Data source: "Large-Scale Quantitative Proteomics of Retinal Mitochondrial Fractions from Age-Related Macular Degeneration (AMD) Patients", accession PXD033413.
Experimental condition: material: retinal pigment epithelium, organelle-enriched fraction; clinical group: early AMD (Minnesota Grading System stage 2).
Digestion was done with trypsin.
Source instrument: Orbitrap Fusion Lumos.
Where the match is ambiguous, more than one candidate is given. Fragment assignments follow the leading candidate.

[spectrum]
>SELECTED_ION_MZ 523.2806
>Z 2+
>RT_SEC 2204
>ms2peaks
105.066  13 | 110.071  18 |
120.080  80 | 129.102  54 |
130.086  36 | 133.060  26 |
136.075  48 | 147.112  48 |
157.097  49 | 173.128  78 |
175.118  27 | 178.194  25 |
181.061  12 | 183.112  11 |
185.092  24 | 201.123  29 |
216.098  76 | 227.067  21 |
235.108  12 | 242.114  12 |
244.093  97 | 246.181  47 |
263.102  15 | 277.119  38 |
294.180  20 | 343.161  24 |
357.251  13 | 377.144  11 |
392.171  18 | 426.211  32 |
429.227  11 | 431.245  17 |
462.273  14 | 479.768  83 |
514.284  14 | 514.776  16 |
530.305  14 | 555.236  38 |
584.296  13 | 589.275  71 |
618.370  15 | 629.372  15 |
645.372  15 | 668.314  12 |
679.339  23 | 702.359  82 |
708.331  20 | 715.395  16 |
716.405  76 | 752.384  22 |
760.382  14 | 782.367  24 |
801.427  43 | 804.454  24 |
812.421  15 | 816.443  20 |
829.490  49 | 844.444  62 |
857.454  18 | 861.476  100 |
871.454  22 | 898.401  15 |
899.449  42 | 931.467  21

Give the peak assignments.
ion	m/z
F immonium	120.080
y1-18	129.102
y1-17	130.086
y1	147.112
a2	157.097
b2	185.092
b3	242.114
y2	294.180
y7^2	431.245
y4	462.273
y8^2	479.768
precursor-18^2	514.284
precursor-17^2	514.776
b5	584.296
y5	618.370
b7	752.384
y6	804.454
y7-17	844.444
y7	861.476
a8	871.454
b8	899.449

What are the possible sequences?
  SPGWRPAFK	confident

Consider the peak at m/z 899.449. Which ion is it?
The peak at m/z 899.449 is b8: the first 8 residues (SPGWRPAF), charge 1+.

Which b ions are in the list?
b2, b3, b5, b7 and b8.